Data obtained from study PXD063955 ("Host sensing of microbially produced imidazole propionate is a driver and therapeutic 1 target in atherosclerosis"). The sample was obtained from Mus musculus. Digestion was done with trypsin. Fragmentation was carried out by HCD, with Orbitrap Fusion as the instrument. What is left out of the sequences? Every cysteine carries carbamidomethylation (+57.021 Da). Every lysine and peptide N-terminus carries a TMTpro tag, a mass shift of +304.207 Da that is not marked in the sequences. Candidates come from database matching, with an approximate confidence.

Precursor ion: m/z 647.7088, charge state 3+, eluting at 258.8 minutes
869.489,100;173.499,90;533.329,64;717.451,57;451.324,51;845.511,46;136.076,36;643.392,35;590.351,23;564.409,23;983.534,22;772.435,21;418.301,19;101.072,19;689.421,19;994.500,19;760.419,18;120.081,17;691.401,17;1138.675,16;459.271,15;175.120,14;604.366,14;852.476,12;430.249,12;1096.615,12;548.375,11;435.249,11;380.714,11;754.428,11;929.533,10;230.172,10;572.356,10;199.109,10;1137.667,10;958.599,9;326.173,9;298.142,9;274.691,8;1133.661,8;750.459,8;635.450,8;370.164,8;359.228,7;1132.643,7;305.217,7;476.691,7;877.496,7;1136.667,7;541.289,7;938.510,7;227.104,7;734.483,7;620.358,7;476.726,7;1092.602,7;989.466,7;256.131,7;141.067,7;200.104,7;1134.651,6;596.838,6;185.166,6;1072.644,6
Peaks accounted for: 869.49 [y8]; 533.33 [b2]; 717.45 [b4]; 845.51 [b5]; 643.39 [y6]; 983.53 [y9]; 772.44 [y7]; 418.30 [b1]; 101.07 [immonium Q]; 459.27 [y4]; 175.12 [y1]; 1096.62 [y10]; 435.25 [y8++]; 754.43 [y7-H2O]; 572.36 [y5]; 199.11 [PE-CO internal]; 958.60 [b6]; 298.14 [PEA internal]; 305.22 [intact tag]; 227.10 [PE internal]; 200.10 [AQ internal]; 1072.64 [b7]
Proposed sequence: IDIAQLNPEALGNIR [98%]
PTMs: only the fixed ones | Elemental formula: C79[13C]7H146N22[15N]2O26 | Mass error: +1.5 ppm | Explained intensity: 47% | Backbone bonds with an ion: 11 of 14 | Taxon: Mus musculus | Residues whose order the peaks leave open: I3-A4, G12-I14